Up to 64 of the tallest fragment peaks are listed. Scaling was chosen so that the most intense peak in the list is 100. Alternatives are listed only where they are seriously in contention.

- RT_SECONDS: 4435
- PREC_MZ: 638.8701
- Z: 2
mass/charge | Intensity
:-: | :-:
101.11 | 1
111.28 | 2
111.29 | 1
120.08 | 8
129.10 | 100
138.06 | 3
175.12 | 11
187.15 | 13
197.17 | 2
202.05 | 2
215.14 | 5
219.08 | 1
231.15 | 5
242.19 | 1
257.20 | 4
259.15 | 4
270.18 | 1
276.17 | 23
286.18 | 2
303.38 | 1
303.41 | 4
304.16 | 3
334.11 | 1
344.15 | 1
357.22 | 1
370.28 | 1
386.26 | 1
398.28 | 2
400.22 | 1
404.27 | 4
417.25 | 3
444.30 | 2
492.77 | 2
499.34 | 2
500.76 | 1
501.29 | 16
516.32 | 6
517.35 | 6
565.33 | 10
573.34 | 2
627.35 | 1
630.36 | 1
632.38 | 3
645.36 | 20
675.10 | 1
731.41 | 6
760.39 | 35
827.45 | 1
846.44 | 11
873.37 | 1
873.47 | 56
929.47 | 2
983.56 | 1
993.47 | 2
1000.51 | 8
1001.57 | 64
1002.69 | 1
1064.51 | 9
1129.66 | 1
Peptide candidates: {"FKKLDEVIER": "99%"}
Modified residues: none
Matched intensity: 60%
Bond coverage: 9 of 9
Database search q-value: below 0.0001
Measured neutral mass: 1275.726 Da
Peak assignments: 175.12 (y1), 304.16 (y2), 417.25 (y3), 516.32 (y4), 645.36 (y5), 760.39 (y6), 873.47 (y7), 1001.57 (y8), 501.29 (y8++), 1129.66 (y9), 565.33 (y9++), 276.17 (b2), 404.27 (b3), 517.35 (b4), 632.38 (b5), 400.22 (y3-NH3), 627.35 (y5-H2O), 983.56 (y8-H2O), 492.77 (y8-NH3++), 259.15 (b2-NH3), 386.26 (b3-H2O), 499.34 (b4-H2O), 630.36 (precursor-NH3++), 242.19 (internal-KL), 257.20 (internal-KK), 344.15 (internal-DEV), 357.22 (internal-KLD), 370.28 (internal-KKL), 101.11 (imm. K), 120.08 (imm. F)

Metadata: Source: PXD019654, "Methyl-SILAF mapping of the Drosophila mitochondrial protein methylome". Sample: Drosophila melanogaster. The study maps mitochondrial protein methylation in Drosophila larvae using stable isotope labelling of amino acids in flies (methyl-SILAF) on holidic food. These runs appear to test whether folate species contribute methyl groups to proteins: larvae were fed heavy-labelled serine and total lysates were compared with a background run. The proteins were cleaved with trypsin. Precursors were fragmented using HCD.